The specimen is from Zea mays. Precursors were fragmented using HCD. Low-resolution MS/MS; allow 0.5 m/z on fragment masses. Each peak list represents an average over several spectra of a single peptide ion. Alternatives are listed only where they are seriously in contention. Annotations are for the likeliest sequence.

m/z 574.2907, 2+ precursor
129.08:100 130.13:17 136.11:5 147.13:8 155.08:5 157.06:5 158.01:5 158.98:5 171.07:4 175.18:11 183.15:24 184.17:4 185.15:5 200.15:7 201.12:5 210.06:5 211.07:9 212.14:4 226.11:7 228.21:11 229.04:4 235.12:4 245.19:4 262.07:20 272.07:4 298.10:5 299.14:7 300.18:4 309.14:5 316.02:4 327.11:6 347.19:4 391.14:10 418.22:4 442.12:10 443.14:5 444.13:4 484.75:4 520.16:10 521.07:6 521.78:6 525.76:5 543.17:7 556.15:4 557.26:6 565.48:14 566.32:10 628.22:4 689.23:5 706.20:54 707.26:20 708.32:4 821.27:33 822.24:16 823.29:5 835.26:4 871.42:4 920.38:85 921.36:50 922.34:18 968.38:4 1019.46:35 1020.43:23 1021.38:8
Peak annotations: 157.06 y1-H2O; 158.98 W immonium; 175.18 y1; 200.15 a2; 210.06 b2-H2O; 211.07 b2-NH3; 228.21 b2; 262.07 y2; 299.14 a3; 309.14 b3-H2O; 327.11 b3; 391.14 y3; 442.12 b4; 520.16 y4; 565.48 parent-H2O(2+); 628.22 b5; 689.23 y5-NH3; 706.20 y5; 707.26 y5 13C; 821.27 y6; 822.24 y6 13C; 920.38 y7; 921.36 y7 13C; 1019.46 y8; 1020.43 y8 13C
Ranking:
- KVVDWEESR	firm
Modifications: none | Theoretical neutral mass: 1146.5669 Da | Bond coverage: 8 of 8 | Order not shown by the fragments: none